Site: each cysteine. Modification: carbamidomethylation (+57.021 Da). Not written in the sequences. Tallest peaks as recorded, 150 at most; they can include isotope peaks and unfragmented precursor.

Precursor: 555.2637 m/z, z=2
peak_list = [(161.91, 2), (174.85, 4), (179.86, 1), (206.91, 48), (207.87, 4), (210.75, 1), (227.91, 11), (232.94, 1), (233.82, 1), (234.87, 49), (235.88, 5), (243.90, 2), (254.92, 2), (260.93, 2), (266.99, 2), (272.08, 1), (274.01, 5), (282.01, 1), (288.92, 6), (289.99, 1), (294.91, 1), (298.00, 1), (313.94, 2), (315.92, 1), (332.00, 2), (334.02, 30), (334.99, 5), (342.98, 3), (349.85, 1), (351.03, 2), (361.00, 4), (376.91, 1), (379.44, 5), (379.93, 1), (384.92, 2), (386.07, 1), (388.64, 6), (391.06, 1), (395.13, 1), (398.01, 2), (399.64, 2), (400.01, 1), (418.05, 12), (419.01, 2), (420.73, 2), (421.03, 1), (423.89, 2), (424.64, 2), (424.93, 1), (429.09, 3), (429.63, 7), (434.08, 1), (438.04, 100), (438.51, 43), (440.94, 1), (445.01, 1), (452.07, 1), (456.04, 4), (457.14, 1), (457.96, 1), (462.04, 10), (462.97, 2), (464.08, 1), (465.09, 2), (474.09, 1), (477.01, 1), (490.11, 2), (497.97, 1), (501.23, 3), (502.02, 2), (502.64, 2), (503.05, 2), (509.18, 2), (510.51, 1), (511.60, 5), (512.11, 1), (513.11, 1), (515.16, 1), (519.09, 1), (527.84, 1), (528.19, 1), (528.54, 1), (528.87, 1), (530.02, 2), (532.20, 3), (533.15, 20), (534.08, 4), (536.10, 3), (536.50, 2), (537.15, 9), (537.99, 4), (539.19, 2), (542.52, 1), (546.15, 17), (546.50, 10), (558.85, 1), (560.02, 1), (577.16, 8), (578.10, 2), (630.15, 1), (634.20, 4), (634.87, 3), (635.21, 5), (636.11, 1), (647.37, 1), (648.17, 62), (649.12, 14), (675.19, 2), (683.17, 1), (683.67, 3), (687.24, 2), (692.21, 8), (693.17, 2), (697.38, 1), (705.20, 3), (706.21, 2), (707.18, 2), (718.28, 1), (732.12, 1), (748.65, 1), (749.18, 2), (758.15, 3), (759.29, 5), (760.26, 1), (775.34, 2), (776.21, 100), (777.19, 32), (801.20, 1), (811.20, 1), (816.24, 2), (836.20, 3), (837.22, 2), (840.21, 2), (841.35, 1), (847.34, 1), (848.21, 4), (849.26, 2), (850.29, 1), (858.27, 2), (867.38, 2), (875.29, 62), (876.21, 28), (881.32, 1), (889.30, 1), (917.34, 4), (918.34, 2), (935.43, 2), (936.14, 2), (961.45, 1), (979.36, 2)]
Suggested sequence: SFVQDDGSVR (prob. 0.99)
Mods: none
Formula: C46H72N14O18
Monoisotopic mass: 1108.5149 Da
Precursor neutral mass: 1108.513 Da
Matched peaks: 206.91 [a2] | 234.87 [b2] | 266.99 [y5++] | 274.01 [y2] | 334.02 [b3] | 361.00 [y3] | 418.05 [y4] | 419.01 [y4 iso1] | 438.04 [y8++] | 462.04 [b4] | 462.97 [b4 iso1] | 511.60 [y9++] | 533.15 [y5] | 534.08 [y5 iso1] | 546.15 [p-H2O++] | 577.16 [b5] | 578.10 [b5 iso1] | 648.17 [y6] | 649.12 [y6 iso1] | 692.21 [b6] | 693.17 [b6 iso1] | 749.18 [b7] | 758.15 [y7-H2O] | 759.29 [y7-NH3] | 760.26 [y7-NH3 iso1] | 776.21 [y7] | 777.19 [y7 iso1] | 836.20 [b8] | 837.22 [b8 iso1] | 858.27 [y8-NH3] | 875.29 [y8] | 876.21 [y8 iso1] | 917.34 [b9-H2O] | 918.34 [b9-H2O iso1]

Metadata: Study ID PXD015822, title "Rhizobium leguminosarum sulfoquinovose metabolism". Sample organism: Rhizobium cf. leguminosarum. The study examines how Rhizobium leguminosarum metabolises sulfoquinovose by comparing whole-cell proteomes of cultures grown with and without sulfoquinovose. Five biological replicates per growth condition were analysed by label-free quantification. Experimental condition: material: whole cell lysate; treatment: sulfoquinovose. For digestion, trypsin was used. Setup: LTQ Orbitrap Elite, CID. The fragment scans are low resolution (about ±0.5 m/z).